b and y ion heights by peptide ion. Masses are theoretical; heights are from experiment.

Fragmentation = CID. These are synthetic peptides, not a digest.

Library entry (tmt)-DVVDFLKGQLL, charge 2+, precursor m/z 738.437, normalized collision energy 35
672.890 ... 100 = b10 2+
616.348 ... 33 = b9 2+
1046.608 ... 21 = b7
444.266 ... 15 = b2
658.361 ... 14 = b4
345.197 ... 13 = b1
523.808 ... 12 = b7 2+
558.361 ... 8 = y5
918.513 ... 7 = b6
1032.609 ... 6 = y9
1131.677 ... 6 = y10
1231.688 ... 6 = b9
430.266 ... 4 = y4
552.319 ... 4 = b8 2+
566.342 ... 4 = y10 2+
245.186 ... 3 = y2
543.334 ... 3 = b3
467.274 ... 2 = y8 2+
516.808 ... 2 = y9 2+
671.445 ... 2 = y6
805.429 ... 2 = b5
1103.630 ... 2 = b8
933.540 ... 1 = y8

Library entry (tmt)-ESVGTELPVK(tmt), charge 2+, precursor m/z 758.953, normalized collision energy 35
572.397 ... 100 = y3
945.509 ... 64 = b7
832.425 ... 54 = b6
685.481 ... 44 = y4
972.593 ... 40 = y7
376.276 ... 37 = y1
545.313 ... 25 = b3
446.245 ... 22 = b2
1158.693 ... 22 = y9
359.213 ... 19 = b1
602.335 ... 15 = b4
703.382 ... 15 = b5
814.524 ... 15 = y5
1141.630 ... 15 = b9
915.571 ... 10 = y6
1071.661 ... 10 = y8
458.289 ... 6 = y6 2+
475.344 ... 4 = y2
1042.562 ... 4 = b8
407.765 ... 2 = y5 2+
579.850 ... 2 = y9 2+

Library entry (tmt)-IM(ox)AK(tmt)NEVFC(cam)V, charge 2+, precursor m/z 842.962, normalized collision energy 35
704.407 ... 100 = b8 2+
630.873 ... 90 = b7 2+
581.339 ... 64 = b6 2+
784.422 ... 58 = b9 2+
343.254 ... 15 = b1
1342.670 ... 14 = y9
1260.739 ... 10 = b7
1195.634 ... 9 = y8
490.290 ... 7 = b2
767.339 ... 7 = y6
918.585 ... 7 = b4
1124.597 ... 7 = y7
1407.807 ... 7 = b8
425.185 ... 6 = y3
516.817 ... 6 = b5 2+
671.838 ... 5 = y9 2+
278.117 ... 4 = y2
1161.670 ... 4 = b6
561.327 ... 3 = b3
1032.628 ... 2 = b5
598.321 ... 1 = y8 2+

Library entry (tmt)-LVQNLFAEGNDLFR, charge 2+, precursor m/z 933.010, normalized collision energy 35
721.363 ... 100 = y6
797.508 ... 77 = b5
1144.656 ... 72 = b8
1068.511 ... 71 = y9
435.271 ... 66 = y3
684.424 ... 66 = b4
1430.748 ... 62 = b11
1522.765 ... 57 = y13
343.254 ... 50 = b1
944.577 ... 50 = b6
1015.614 ... 46 = b7
442.323 ... 45 = b2
1295.638 ... 45 = y11
1423.696 ... 43 = y12
570.381 ... 38 = b3
1181.595 ... 31 = y10
921.442 ... 29 = y8
850.405 ... 24 = y7
1690.900 ... 13 = b13
1543.832 ... 10 = b12
550.298 ... 7 = y4
1201.678 ... 7 = b9
1315.721 ... 7 = b10
322.187 ... 4 = y2
664.341 ... 3 = y5

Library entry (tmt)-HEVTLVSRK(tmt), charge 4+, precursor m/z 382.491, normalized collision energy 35
466.808 ... 100 = y6 2+
376.276 ... 78 = y1
367.229 ... 49 = b1
248.639 ... 26 = b2 2+
416.284 ... 26 = y5 2+
298.174 ... 24 = b3 2+
359.742 ... 20 = y4 2+
516.342 ... 20 = y7 2+
496.272 ... 19 = b2
498.290 ... 14 = b7 2+
348.698 ... 10 = b4 2+
310.208 ... 8 = y3 2+
184.118 ... 6 = b1 2+
311.541 ... 6 = y6 3+
387.578 ... 6 = y8 3+
580.864 ... 6 = y8 2+
344.564 ... 4 = y7 3+
405.240 ... 3 = b5 2+
595.340 ... 3 = b3
266.692 ... 2 = y2 2+
277.859 ... 2 = y5 3+
384.563 ... 2 = b8 3+
532.377 ... 2 = y2
188.642 ... 1 = y1 2+

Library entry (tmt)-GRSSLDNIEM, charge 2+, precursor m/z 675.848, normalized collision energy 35
601.322 ... 100 = b9 2+
423.238 ... 85 = b6 2+
480.259 ... 31 = b7 2+
536.801 ... 26 = b8 2+
845.468 ... 10 = b6
959.511 ... 8 = b7
1072.595 ... 8 = b8

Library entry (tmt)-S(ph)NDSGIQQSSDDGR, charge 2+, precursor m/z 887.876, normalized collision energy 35
1149.513 ... 100 = y11
626.238 ... 87 = b3
764.317 ... 55 = y7
713.270 ... 47 = b4
347.167 ... 33 = y3
636.258 ... 32 = y6
1543.611 ... 32 = b12
1011.435 ... 31 = b7
1062.481 ... 28 = y10
770.292 ... 26 = b5
1600.633 ... 24 = b13
511.211 ... 22 = b2
1139.493 ... 22 = b8
531.744 ... 21 = y10 2+
397.169 ... 17 = b1
1428.584 ... 16 = b11
632.774 ... 15 = y12 2+
575.260 ... 14 = y11 2+
1378.583 ... 14 = y13
503.233 ... 11 = y9 2+
382.662 ... 10 = y7 2+
892.375 ... 10 = y8
1005.460 ... 10 = y9
549.226 ... 9 = y5
446.691 ... 8 = y8 2+
1264.540 ... 8 = y12
1313.557 ... 6 = b10
462.194 ... 4 = y4

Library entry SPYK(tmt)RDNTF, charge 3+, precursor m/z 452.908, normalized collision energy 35
596.320 ... 100 = b8 2+
586.817 ... 81 = y7 2+
431.261 ... 30 = b5 2+
545.796 ... 29 = b7 2+
166.086 ... 26 = y1
505.285 ... 21 = y6 2+
488.774 ... 20 = b6 2+
635.343 ... 12 = y8 2+
353.210 ... 11 = b4 2+
267.134 ... 7 = y2
652.305 ... 7 = y5
185.092 ... 6 = b2
348.155 ... 4 = b3
496.204 ... 2 = y4

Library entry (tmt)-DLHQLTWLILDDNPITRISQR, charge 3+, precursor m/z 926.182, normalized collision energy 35
542.815 ... 100 = y9 2+
903.983 ... 48 = b13 2+
1216.674 ... 38 = y20 2+
600.328 ... 36 = y10 2+
1160.132 ... 26 = y19 2+
1692.916 ... 24 = b12
836.483 ... 19 = b5
1577.889 ... 16 = b11
1027.573 ... 15 = y17 2+
1301.713 ... 15 = b20 2+
1091.603 ... 11 = y18 2+
618.851 ... 10 = b8 2+
345.197 ... 9 = b1
595.340 ... 9 = b3
723.399 ... 9 = b4
1084.622 ... 9 = y9
1349.778 ... 9 = b9
458.281 ... 7 = b2
1237.684 ... 7 = b19 2+
562.309 ... 6 = b7 2+
675.393 ... 6 = b9 2+
760.442 ... 6 = y6
789.448 ... 6 = b11 2+
873.526 ... 6 = y7
1123.610 ... 6 = b7
1236.694 ... 6 = b8
485.793 ... 5 = y8 2+
731.935 ... 5 = b10 2+
970.579 ... 5 = y8
1137.626 ... 5 = b17 2+
1199.649 ... 5 = y10
362.203 ... 4 = b4 2+
503.294 ... 4 = y4
1462.862 ... 4 = b10
469.269 ... 3 = b6 2+
770.926 ... 3 = y13 2+
827.468 ... 3 = y14 2+
937.530 ... 3 = b6
1194.168 ... 3 = b18 2+
298.174 ... 2 = b3 2+
390.210 ... 2 = y3
657.842 ... 2 = y11 2+
714.384 ... 2 = y12 2+
952.509 ... 2 = b14 2+
659.395 ... 1 = y5